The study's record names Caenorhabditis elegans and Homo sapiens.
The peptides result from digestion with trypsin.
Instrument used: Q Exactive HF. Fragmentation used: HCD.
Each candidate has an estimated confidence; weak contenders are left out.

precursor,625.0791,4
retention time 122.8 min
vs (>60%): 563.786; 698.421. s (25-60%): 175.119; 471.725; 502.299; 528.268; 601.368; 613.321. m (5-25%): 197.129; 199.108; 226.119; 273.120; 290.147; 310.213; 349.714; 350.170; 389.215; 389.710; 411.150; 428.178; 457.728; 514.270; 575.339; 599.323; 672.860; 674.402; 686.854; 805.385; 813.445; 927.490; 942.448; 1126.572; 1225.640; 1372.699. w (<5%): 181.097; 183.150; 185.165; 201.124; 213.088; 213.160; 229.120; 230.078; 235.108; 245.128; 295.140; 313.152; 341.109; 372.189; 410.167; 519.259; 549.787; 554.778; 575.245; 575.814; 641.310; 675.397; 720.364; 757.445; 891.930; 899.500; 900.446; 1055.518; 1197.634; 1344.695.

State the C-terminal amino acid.
Arginine [R].

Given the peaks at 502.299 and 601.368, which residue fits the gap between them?
Gap of 99.069 observed, consistent with residue mass 99.068 for valine (V).

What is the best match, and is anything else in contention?
IRYEAGDHLAVFPTNDPVLVDR
How sure: 99%
Other contenders: -

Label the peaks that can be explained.
175.119 (y1), 181.097 (internal PT-18), 185.165 (internal VL-28), 197.129 (internal PV), 199.108 (internal PT), 213.088 (internal DP), 213.160 (internal VL), 230.078 (internal ND), 245.128 (internal FP), 273.120 (y2-17), 290.147 (y2), 295.140 (internal PTN-18), 310.213 (internal PVL), 313.152 (internal PTN), 349.714 (y6^2), 372.189 (y3-17), 389.215 (y3), 428.178 (internal PTND), 471.725 (b8^2), 502.299 (y4), 519.259 (b9-18^2), 528.268 (b9^2), 554.778 (b10-18^2), 563.786 (b10^2), 601.368 (y5), 613.321 (b11^2), 686.854 (b12^2), 698.421 (y6), 805.385 (b7), 813.445 (y7), 891.930 (b16-17^2), 900.446 (b16^2), 927.490 (y8), 942.448 (b8), 1126.572 (b10), 1197.634 (a11), 1225.640 (b11), 1372.699 (b12)

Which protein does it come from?
NADPH--cytochrome P450 reductase (emb-8, Q09590, Caenorhabditis elegans), residues 304 to 325.